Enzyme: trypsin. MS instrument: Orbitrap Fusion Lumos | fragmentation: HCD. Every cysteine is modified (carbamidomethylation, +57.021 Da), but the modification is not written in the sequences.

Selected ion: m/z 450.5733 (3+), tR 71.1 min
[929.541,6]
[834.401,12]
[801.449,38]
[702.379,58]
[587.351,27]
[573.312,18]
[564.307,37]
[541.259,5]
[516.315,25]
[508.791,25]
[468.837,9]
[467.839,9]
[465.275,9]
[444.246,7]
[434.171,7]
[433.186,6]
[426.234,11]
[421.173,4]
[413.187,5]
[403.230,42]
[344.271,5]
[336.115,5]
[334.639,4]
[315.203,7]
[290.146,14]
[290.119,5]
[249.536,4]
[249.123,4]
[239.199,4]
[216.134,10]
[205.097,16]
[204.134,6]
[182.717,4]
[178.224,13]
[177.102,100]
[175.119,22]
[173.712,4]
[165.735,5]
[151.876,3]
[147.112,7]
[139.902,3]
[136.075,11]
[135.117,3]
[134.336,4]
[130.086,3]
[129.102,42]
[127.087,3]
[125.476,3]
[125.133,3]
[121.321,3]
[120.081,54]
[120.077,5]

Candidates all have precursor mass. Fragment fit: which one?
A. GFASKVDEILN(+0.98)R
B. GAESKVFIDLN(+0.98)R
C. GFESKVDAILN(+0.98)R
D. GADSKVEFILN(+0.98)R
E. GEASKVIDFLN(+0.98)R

Candidate C: GFESKVDAILN(+0.98)R. Series b and y, matched ions: 7 for A, 3 for B, 14 for C, 5 for D and 3 for E.

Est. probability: 99%
Interpreted peaks:
177.102: a2
702.379: y6
120.081: imm F
403.230: y3
801.449: y7
564.307: y10-18^2
587.351: y5
508.791: y9^2
516.315: y4
175.119: y1
573.312: y10^2
205.097: b2
290.146: y2
834.401: b8
216.134: internal SK
465.275: y8^2
315.203: internal SKV
444.246: internal ESKV
929.541: y8
421.173: b4